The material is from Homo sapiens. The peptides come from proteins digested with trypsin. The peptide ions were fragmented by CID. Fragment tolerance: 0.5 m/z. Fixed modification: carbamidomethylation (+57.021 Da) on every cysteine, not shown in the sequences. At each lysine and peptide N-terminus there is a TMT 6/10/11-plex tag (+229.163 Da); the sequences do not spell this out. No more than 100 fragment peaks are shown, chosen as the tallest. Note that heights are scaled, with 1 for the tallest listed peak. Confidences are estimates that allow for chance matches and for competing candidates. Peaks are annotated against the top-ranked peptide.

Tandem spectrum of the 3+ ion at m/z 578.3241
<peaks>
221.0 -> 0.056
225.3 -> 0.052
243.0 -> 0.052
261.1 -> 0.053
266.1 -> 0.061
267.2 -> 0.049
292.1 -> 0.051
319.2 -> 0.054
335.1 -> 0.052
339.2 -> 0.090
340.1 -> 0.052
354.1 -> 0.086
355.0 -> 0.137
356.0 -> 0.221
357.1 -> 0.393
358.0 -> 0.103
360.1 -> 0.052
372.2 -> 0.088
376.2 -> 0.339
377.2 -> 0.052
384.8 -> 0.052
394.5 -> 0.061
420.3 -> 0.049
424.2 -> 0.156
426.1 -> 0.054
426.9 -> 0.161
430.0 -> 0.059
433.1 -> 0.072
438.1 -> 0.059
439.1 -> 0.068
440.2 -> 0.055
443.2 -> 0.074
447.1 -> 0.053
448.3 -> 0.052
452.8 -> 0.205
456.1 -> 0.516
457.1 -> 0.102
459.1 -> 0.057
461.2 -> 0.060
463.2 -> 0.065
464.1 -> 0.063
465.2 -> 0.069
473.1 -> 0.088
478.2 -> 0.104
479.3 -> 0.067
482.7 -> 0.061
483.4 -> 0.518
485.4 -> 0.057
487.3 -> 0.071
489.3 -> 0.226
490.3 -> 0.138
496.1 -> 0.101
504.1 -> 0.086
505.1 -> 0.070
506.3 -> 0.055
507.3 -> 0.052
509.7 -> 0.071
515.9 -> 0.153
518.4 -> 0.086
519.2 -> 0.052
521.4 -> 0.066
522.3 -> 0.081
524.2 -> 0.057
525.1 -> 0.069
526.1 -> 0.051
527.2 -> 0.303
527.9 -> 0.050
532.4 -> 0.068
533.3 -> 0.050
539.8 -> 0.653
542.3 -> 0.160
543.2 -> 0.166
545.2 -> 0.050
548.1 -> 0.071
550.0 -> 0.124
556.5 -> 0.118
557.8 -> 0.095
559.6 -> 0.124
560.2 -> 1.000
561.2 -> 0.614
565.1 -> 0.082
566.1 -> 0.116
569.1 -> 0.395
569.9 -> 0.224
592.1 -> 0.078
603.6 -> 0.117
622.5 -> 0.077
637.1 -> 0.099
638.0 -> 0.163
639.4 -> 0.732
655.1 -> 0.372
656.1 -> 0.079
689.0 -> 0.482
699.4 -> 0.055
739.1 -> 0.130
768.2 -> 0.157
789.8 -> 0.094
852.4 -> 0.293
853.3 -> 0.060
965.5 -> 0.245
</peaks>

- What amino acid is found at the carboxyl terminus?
  Residue: histidine (H).

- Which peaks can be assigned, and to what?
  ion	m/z
y2	243.0
y3	357.1
y3 M+1	358.0
y4-H2O	438.1
y4-NH3	439.1
y4	456.1
y4 M+1	457.1
b6^2+	483.4
y5	527.2
b7^2+	539.8
b9^2+	639.4
y6	655.1
y6 M+1	656.1
b10^2+	689.0
y7	768.2
b12^2+	789.8
b5	852.4
b5 M+1	853.3
b6	965.5

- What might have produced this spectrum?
  TNFFLLLQAVNSH (almost certain, 99%)

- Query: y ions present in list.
  y2, y3, y4, y5, y6 and y7.

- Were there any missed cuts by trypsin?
  None present.

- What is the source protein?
  Exportin-1 (XPO1, O14980), residues 846 to 858.